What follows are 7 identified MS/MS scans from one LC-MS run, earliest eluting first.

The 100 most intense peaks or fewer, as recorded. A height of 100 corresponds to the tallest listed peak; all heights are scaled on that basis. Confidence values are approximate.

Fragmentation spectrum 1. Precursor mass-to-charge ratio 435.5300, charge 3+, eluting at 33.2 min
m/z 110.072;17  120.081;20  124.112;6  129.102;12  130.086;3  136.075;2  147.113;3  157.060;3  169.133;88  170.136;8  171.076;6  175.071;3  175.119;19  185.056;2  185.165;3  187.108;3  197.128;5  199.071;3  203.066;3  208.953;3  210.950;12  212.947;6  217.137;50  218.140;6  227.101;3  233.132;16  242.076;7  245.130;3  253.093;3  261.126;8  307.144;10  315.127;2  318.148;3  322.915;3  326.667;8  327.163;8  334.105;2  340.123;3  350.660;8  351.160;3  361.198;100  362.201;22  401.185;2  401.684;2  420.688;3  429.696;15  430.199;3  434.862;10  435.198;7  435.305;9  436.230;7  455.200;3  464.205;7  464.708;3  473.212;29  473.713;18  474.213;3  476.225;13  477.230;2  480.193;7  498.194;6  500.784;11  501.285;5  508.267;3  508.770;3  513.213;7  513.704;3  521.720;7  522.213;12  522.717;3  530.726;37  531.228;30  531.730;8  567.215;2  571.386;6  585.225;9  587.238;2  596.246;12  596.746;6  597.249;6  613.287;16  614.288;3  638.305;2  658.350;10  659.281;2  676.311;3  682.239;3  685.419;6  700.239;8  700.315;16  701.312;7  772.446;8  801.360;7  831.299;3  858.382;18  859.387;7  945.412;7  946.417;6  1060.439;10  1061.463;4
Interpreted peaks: 110.072 = Imm-H, 175.071 = int N[+0.9840]S-CO, 175.119 = y1, 185.056 = int N[+0.9840]S-H2O, 203.066 = int N[+0.9840]S, 217.137 = a2, 218.140 = a2 13C, 245.130 = b2, 253.093 = int HD, 307.144 = y4++, 334.105 = int MN[+0.9840]S, 340.123 = int SHD, 350.660 = y5++, 351.160 = y5++ 13C, 361.198 = y2, 362.201 = y2 13C, 401.185 = y6++, 401.684 = y6++ 13C, 420.688 = y7-H2O++, 429.696 = y7++, 430.199 = y7++ 13C, 464.205 = y8-H2O++, 464.708 = y8-H2O++ 13C, 473.212 = y8++, 473.713 = y8++ 13C, 474.213 = y8++ 13C2, 476.225 = y3, 477.230 = y3 13C, 521.720 = y9-H2O++, 522.213 = y9-NH3++, 522.717 = y9-NH3++ 13C, 530.726 = y9++, 531.228 = y9++ 13C, 531.730 = y9++ 13C2, 596.246 = y10++, 596.746 = y10++ 13C, 597.249 = y10++ 13C2, 613.287 = y4, 614.288 = y4 13C, 700.315 = y5, 801.360 = y6, 858.382 = y7, 859.387 = y7 13C, 945.412 = y8, 946.417 = y8 13C, 1060.439 = y9
Leading candidate: LMN[+0.9840]SGTSHDWR, probability 0.99
Mods: deamidation on N3 | Precursor mass error: +5.1 ppm | Residues whose order the peaks leave open: none

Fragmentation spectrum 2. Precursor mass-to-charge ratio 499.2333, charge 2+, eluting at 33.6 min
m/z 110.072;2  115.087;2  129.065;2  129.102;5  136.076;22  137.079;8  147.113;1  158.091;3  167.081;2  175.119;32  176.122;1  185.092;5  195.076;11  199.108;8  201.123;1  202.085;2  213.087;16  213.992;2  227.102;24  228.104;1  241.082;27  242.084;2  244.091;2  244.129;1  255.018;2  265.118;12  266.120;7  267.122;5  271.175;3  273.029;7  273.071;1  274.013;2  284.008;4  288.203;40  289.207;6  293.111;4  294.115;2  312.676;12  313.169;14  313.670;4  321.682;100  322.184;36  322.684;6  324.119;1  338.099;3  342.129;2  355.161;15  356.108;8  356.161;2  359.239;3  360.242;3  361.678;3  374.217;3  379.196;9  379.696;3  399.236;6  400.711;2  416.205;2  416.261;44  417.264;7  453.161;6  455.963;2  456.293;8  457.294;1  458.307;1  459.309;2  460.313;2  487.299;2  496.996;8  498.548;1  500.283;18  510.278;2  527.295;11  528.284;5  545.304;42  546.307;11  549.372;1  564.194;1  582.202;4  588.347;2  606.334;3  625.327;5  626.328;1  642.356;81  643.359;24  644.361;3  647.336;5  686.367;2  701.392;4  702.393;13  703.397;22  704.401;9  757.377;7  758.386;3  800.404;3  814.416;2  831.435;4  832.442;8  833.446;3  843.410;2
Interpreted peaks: 158.091 = y1-NH3, 175.119 = y1, 176.122 = y1 13C, 199.108 = int PE-CO, 213.087 = a2, 227.102 = int PE, 228.104 = int PE 13C, 241.082 = b2, 242.084 = b2 13C, 271.175 = y2-NH3, 288.203 = y2, 289.207 = y2 13C, 312.676 = y5-H2O++, 313.169 = y5-NH3++, 313.670 = y5-NH3++ 13C, 321.682 = y5++, 322.184 = y5++ 13C, 322.684 = y5++ 13C2, 324.119 = int EDP-H2O, 338.099 = b3-H2O, 342.129 = int EDP, 355.161 = int PEQ, 356.108 = b3, 356.161 = int PEQ 13C, 379.196 = y6++, 379.696 = y6++ 13C, 399.236 = y3-NH3, 416.261 = y3, 417.264 = y3 13C, 453.161 = b4, 527.295 = y4-H2O, 545.304 = y4, 546.307 = y4 13C, 564.194 = b5-H2O, 582.202 = b5, 625.327 = y5-NH3, 626.328 = y5-NH3 13C, 642.356 = y5, 643.359 = y5 13C, 644.361 = y5 13C2, 757.377 = y6, 758.386 = y6 13C
Leading candidate: [-17.0265]-QEDPEQLR, probability 0.99
Mods: cyclisation to pyroglutamate on the N-terminus | Precursor mass error: +0.8 ppm | Residues whose order the peaks leave open: Q1-E2

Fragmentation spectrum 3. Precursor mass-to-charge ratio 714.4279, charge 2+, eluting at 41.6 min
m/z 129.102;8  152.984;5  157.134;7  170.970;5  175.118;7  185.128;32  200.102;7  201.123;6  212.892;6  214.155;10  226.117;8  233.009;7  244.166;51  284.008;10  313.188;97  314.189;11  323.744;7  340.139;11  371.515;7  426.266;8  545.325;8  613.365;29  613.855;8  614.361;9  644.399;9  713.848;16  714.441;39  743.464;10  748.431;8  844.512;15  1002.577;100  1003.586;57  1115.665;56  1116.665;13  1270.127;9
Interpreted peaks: 129.102 = y1-H2O, 157.134 = a2, 185.128 = b2, 200.102 = int AQ, 201.123 = int TV, 244.166 = y2, 313.188 = b3, 314.189 = b3 13C, 426.266 = b4, 545.325 = y5, 613.365 = y12-H2O++, 613.855 = y12-NH3++, 614.361 = y12-NH3++ 13C, 644.399 = y6, 743.464 = y7, 844.512 = y8, 1002.577 = y10, 1003.586 = y10 13C, 1115.665 = y11, 1116.665 = y11 13C
Leading candidate: LAQIGTTVVTTVPK, probability 0.99
Mods: none | Precursor mass error: +1.2 ppm | Residues whose order the peaks leave open: L1-A2, G5-T6, T10-V12, P13-K14

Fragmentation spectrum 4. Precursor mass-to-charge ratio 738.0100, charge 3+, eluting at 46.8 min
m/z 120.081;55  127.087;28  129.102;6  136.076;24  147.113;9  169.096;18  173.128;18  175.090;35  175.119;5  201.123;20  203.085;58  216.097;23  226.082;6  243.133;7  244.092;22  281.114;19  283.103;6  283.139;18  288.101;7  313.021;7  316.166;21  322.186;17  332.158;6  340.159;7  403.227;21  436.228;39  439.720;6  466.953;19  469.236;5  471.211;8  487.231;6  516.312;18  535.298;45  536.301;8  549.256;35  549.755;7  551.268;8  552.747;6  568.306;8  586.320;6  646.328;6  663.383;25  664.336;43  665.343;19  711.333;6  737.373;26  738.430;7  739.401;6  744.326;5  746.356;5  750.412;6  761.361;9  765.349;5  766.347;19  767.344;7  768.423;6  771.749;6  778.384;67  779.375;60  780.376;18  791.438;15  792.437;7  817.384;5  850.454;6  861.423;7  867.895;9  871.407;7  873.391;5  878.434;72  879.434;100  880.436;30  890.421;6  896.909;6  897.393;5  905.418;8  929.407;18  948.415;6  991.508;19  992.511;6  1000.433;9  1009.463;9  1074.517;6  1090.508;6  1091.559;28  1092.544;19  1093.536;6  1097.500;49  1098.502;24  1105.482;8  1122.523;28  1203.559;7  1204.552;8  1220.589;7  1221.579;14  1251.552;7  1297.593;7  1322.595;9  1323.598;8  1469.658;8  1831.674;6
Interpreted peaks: 120.081 = Imm-F, 175.090 = a2, 175.119 = y1, 203.085 = b2, 283.139 = int PGQ, 316.166 = b3, 322.186 = y2, 340.159 = int GPGQ, 436.228 = y3, 535.298 = y4, 536.301 = y4 13C, 552.747 = y9-H2O++, 646.328 = y5-H2O, 664.336 = y5, 665.343 = y5 13C, 761.361 = y6-NH3, 778.384 = y6, 861.423 = y7-H2O, 867.895 = y15-NH3++, 871.407 = b9-H2O, 879.434 = y7, 880.436 = y7 13C, 948.415 = y17++, 1105.482 = y9-NH3, 1122.523 = y9, 1203.559 = b12, 1204.552 = b12 13C, 1251.552 = y10, 1322.595 = y11, 1323.598 = y11 13C, 1469.658 = y12
Leading candidate: AMLSGPGQFAENETNEVNFR at M+1, probability 0.90
Mods: none | Residues whose order the peaks leave open: A1-M2, S4-Q8

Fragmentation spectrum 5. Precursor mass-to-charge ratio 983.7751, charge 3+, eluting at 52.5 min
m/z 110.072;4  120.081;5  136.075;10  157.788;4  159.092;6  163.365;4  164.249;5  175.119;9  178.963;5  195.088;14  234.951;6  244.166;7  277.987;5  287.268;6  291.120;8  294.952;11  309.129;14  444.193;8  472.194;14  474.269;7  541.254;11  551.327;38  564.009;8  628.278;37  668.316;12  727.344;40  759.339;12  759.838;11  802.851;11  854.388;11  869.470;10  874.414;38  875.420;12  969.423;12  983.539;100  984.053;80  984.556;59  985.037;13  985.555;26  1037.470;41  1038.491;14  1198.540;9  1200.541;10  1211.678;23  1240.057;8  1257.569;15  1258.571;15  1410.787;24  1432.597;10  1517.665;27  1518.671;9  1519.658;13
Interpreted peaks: 110.072 = Imm-H, 120.081 = Imm-F, 136.075 = Imm-Y, 159.092 = Imm-W, 175.119 = y1, 195.088 = b2, 291.120 = b3-H2O, 309.129 = b3, 472.194 = b4, 541.254 = y5, 628.278 = y6, 668.316 = b6, 727.344 = y7, 759.339 = y13++, 759.838 = y13++ 13C, 802.851 = y14++, 854.388 = b7, 874.414 = y8, 875.420 = y8 13C, 969.423 = b8, 1037.470 = y9, 1198.540 = b10, 1200.541 = y10, 1257.569 = y11, 1258.571 = y11 13C, 1432.597 = b12, 1517.665 = y13, 1518.671 = y13 13C
Leading candidate: GHNYPVWDTQFSPYGYYFVSGGHDR, probability 0.99
Mods: none | Precursor mass error: +3.1 ppm | Residues whose order the peaks leave open: G1-H2, P5-V6, T9-Q10, P13-Y14, G21-D24

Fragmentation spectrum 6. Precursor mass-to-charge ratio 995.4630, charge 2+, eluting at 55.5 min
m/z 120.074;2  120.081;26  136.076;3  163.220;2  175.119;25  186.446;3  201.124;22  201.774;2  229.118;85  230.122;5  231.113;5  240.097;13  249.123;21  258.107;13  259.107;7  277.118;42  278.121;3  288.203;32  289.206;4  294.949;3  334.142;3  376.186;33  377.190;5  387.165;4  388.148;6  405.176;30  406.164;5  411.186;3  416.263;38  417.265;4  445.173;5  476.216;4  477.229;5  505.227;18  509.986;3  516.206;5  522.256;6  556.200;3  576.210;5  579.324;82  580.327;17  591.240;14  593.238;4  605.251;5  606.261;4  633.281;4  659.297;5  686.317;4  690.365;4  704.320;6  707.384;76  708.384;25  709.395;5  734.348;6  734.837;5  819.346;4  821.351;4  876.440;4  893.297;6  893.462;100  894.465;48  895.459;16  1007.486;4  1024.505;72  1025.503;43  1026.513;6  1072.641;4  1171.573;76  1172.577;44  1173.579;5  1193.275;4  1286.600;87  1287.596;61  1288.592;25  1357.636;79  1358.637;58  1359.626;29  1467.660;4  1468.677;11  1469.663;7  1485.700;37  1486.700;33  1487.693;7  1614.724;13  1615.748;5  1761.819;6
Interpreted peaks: 120.081 = Imm-F, 136.076 = Imm-Y, 175.119 = y1, 201.124 = a2, 229.118 = b2, 230.122 = b2 13C, 240.097 = int EQ-H2O, 249.123 = int EF-CO, 258.107 = int EQ, 259.107 = int EF-H2O, 277.118 = int EF, 278.121 = int EF 13C, 288.203 = y2, 289.206 = y2 13C, 334.142 = int ADF, 376.186 = b3, 377.190 = b3 13C, 387.165 = int FEQ-H2O, 388.148 = int EFE-H2O, 405.176 = int FEQ, 406.164 = int EFE, 416.263 = y3, 417.265 = y3 13C, 476.216 = int FEQA, 505.227 = b4, 579.324 = y4, 580.327 = y4 13C, 633.281 = b5, 686.317 = b6-H2O, 704.320 = b6, 707.384 = y5, 708.384 = y5 13C, 734.348 = y11-H2O++, 734.837 = y11-NH3++, 819.346 = b7, 876.440 = y6-NH3, 893.462 = y6, 894.465 = y6 13C, 1007.486 = y7-NH3, 1024.505 = y7, 1025.503 = y7 13C, 1026.513 = y7 13C2, 1171.573 = y8, 1172.577 = y8 13C, 1173.579 = y8 13C2, 1286.600 = y9, 1287.596 = y9 13C, 1288.592 = y9 13C2, 1357.636 = y10, 1358.637 = y10 13C, 1468.677 = y11-NH3, 1485.700 = y11, 1486.700 = y11 13C, 1487.693 = y11 13C2, 1614.724 = y12, 1761.819 = y13
Leading candidate: VEFEQADFMWQYQLR, probability 0.99
Mods: none | Precursor mass error: +1.2 ppm | Residues whose order the peaks leave open: V1-E2

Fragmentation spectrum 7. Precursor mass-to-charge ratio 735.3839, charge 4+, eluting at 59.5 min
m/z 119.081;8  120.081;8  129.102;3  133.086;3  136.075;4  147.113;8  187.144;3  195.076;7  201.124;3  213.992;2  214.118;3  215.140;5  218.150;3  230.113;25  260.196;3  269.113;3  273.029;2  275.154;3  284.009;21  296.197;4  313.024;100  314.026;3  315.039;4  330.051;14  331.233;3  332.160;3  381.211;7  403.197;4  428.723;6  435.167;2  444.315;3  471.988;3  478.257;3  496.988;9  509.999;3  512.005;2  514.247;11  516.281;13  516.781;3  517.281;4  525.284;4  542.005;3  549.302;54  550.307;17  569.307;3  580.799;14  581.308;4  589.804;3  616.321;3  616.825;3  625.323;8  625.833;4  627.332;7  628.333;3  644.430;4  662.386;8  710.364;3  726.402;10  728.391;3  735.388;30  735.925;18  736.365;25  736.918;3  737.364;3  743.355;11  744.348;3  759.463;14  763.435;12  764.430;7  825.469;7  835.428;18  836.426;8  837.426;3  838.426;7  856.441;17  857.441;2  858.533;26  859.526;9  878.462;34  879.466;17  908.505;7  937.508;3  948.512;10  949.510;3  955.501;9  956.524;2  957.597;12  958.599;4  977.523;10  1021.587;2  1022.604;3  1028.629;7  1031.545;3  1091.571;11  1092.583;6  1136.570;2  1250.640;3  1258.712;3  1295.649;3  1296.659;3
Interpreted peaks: 120.081 = Imm-F, 129.102 = y1-H2O, 136.075 = Imm-Y, 147.113 = y1, 201.124 = y2-NH3, 218.150 = y2, 230.113 = b2, 275.154 = y5++, 332.160 = int PAY, 381.211 = y3, 403.197 = int PAYA, 514.247 = int PTLSD, 549.302 = y5, 550.307 = y5 13C, 627.332 = int PTLSDI, 628.333 = int PTLSDI 13C, 662.386 = y6, 743.355 = b7, 763.435 = y7, 838.426 = b8-H2O, 856.441 = b8, 857.441 = b8 13C, 878.462 = y8, 879.466 = y8 13C, 937.508 = b9-H2O, 955.501 = b9, 977.523 = y9, 1091.571 = y10, 1092.583 = y10 13C, 1295.649 = y12, 1296.659 = y12 13C
Leading candidate: TQPTLSDIVVTLVEM[+15.9949]GFNVDTLPAYAK, probability 0.99
Mods: oxidation on M15 | Precursor mass error: +0.7 ppm | Residues whose order the peaks leave open: T1-Q2, P3-D7, V10-M15, G16-F17, P23-A24

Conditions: The sample originates from Homo sapiens. Enzyme: trypsin. The peptide ions were fragmented by HCD.